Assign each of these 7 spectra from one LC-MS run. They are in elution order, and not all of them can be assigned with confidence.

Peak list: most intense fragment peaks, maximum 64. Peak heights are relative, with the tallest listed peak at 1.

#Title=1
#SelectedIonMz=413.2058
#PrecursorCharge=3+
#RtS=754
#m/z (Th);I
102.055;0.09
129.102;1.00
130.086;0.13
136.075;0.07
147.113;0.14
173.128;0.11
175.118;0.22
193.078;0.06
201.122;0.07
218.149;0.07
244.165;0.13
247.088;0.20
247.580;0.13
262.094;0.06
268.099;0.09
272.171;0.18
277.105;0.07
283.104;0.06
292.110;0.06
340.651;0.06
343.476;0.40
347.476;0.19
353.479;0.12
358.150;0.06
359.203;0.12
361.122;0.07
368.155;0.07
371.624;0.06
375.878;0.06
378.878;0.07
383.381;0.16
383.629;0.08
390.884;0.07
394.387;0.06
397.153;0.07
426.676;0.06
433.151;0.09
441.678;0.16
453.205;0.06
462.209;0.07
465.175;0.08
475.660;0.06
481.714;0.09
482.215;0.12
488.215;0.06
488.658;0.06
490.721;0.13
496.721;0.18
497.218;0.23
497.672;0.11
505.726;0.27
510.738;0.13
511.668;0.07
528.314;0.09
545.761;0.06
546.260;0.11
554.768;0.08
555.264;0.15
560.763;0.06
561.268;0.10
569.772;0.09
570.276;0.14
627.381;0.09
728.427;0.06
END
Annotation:
ion	m/z
y1+ +K	147.113
y2+ +A	218.149
y8++	462.209
y9++ +S	505.726
y10++ +K	569.772
b9++	510.738
b10++ +A	546.260
y1-H2O+	129.102
y1-NH3+	130.086
y2-NH3+	201.122
y6-NH3++	340.651
y8-H2O++	453.205
y9-H2O++	496.721
y9-NH3++	497.218
y10-H2O++	560.763
E immonium	102.055
Hits: {"VKSPELQAEAK with a calcium ion in place of two protons (+37.947 Da); the site is not settled": "90%"}

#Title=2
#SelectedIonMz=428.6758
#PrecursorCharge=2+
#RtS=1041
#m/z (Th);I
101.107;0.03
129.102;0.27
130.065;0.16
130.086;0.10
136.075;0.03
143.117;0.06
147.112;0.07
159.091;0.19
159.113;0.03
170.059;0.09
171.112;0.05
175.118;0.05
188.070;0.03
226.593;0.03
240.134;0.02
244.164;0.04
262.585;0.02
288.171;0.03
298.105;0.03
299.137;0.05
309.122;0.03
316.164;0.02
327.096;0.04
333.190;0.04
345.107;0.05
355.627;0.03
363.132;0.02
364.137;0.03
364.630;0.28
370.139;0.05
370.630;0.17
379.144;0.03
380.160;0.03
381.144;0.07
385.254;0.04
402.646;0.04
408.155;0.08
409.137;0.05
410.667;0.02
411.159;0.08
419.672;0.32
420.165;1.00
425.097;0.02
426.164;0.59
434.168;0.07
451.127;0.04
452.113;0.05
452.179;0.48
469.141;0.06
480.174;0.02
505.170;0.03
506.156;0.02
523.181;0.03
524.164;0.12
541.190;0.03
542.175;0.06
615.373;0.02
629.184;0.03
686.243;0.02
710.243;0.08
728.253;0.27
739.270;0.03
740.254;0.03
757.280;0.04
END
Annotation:
ion	m/z
y1+ +K	147.112
y2+ +W	333.190
y5+ +AED(ca)	686.243
y6+ +A	757.280
y6++	379.144
b2+ +VA	171.112
b5+ +AED(ca)	524.164
b6+ +W	710.243
y1-H2O+	129.102
y1-NH3+	130.086
y2-NH3+	316.164
y3-NH3+	469.141
y6-H2O+	739.270
y6-NH3+	740.254
y6-H2O++	370.139
y6-NH3++	370.630
b5-H2O+	506.156
a2+	143.117
precursor-H2O++	419.672
precursor-NH3++	420.165
int(AAED(ca))	425.097
K immonium	101.107
W immonium	159.091
Hits: {"VAAEDWK with a calcium ion in place of two protons (+37.947 Da); the site is not settled": "90%"}

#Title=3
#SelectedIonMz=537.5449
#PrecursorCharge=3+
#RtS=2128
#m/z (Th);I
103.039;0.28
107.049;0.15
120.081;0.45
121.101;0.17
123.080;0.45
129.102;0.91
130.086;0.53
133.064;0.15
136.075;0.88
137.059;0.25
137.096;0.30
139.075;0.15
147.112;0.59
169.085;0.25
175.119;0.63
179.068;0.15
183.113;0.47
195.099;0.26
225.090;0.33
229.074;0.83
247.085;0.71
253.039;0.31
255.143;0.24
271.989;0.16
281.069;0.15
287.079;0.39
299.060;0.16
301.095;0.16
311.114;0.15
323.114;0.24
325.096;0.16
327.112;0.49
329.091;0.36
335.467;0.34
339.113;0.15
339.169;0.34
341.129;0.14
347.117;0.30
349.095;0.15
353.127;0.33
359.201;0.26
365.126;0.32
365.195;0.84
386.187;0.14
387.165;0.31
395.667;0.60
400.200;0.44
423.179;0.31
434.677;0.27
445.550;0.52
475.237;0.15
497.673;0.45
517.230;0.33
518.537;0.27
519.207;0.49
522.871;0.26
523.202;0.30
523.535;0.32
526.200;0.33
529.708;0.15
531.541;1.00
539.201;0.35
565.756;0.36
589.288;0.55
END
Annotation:
ion	m/z
y1+ +R	175.119
y3+ +SP	359.201
y4+ +E(k)	526.200
y10++	529.708
y2-NH3+	255.143
precursor-H2O+++	531.541
Y immonium	136.075
Hits: {"GGSTSYGTGSETESPR plus a potassium ion in place of a proton (+37.956 Da), site not determined": "35%"}

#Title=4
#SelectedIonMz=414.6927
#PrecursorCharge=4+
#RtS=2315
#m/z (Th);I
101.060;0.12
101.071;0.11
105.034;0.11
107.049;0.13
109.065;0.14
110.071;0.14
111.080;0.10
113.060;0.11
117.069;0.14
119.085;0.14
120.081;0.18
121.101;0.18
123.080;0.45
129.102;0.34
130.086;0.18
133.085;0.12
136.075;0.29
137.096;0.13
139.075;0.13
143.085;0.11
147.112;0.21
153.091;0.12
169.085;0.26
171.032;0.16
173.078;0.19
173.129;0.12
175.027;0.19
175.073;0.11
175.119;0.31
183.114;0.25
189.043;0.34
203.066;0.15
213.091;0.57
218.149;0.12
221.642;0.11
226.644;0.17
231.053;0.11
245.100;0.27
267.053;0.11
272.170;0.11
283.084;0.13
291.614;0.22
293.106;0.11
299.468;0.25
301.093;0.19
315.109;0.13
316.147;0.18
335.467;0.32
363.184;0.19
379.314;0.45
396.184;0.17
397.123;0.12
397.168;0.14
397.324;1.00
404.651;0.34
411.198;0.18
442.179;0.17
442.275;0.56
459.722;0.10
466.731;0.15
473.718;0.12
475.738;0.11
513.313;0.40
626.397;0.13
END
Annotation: no ion series assigned
Hits: unassigned

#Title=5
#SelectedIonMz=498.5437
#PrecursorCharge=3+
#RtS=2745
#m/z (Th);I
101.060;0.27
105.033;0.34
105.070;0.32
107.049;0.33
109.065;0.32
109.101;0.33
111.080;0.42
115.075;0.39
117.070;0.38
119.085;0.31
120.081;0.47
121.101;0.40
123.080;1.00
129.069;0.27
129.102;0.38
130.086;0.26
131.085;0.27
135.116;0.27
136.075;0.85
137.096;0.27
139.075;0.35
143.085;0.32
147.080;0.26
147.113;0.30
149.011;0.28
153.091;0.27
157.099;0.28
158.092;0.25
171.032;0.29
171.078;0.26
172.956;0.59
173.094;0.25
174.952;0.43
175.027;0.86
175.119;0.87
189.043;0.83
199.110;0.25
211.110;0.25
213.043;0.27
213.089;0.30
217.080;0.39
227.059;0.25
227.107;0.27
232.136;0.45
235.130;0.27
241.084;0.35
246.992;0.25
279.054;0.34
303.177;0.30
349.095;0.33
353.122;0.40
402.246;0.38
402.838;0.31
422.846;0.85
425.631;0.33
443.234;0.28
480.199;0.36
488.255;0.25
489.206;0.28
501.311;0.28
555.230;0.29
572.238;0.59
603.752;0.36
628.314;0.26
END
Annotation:
ion	m/z
y1+ +R	175.119
y4+ +NQA	488.255
y9++	555.230
y10++ +P	603.752
y10+++	402.838
b2+ +TD	217.080
y1-NH3+	158.092
y8-NH3++	489.206
Hits: {"TDAPDLPEENQAR + a potassium ion in place of a proton (+37.956 Da) (site open)": "40%"}

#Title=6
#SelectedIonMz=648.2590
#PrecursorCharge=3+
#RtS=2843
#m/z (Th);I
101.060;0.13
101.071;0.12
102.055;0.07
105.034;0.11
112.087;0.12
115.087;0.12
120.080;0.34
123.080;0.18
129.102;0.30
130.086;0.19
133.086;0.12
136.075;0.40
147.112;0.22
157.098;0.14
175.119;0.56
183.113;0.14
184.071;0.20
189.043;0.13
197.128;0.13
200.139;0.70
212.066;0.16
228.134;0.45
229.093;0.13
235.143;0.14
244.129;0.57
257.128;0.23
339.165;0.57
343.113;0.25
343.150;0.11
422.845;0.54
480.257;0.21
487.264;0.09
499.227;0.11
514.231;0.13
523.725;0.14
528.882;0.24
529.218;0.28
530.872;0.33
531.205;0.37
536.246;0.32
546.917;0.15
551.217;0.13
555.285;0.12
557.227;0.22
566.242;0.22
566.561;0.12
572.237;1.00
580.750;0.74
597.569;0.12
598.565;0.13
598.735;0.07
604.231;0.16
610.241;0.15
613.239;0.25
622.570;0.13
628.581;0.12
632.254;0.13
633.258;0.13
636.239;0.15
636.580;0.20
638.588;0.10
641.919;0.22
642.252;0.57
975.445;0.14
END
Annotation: no ion series assigned
Hits: no confident match

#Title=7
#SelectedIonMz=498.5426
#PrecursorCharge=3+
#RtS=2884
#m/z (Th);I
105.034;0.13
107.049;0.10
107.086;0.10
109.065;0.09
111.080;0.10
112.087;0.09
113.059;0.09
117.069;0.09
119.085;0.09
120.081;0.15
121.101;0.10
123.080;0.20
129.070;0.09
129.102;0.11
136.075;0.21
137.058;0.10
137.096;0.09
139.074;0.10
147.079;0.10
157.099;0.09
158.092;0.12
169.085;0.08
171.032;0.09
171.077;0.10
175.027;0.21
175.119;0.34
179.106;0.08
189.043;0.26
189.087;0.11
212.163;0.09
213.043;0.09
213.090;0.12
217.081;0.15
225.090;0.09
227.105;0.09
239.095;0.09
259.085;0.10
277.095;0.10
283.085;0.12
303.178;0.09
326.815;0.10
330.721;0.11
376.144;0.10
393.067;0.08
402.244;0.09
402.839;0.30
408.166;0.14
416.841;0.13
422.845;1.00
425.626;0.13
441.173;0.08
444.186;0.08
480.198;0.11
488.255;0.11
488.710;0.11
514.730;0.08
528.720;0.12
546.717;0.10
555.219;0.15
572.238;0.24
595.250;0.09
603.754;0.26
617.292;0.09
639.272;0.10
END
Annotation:
ion	m/z
y1+ +R	175.119
y4+ +NQA	488.255
y5+ +E	617.292
y7++ +PE(ca)	441.173
y10++ +PDL	603.754
y10+++	402.839
y11++ +A	639.272
b2+ +TD	217.081
y1-NH3+	158.092
y8-H2O++	488.710
y9-NH3++	546.717
a2+	189.087
R-NH3 immonium	112.087
Hits: {"TDAPDLPEENQAR plus a calcium ion in place of two protons (+37.947 Da), site not determined": "90%"}

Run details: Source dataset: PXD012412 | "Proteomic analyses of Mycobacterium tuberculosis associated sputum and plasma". The study covers Mycobacterium tuberculosis and Homo sapiens. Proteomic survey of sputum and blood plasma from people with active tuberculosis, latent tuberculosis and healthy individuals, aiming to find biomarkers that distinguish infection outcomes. The sample: material: blood plasma; extract: FASP tryptic digest. Digested with trypsin. Instrument: Q Exactive, HCD.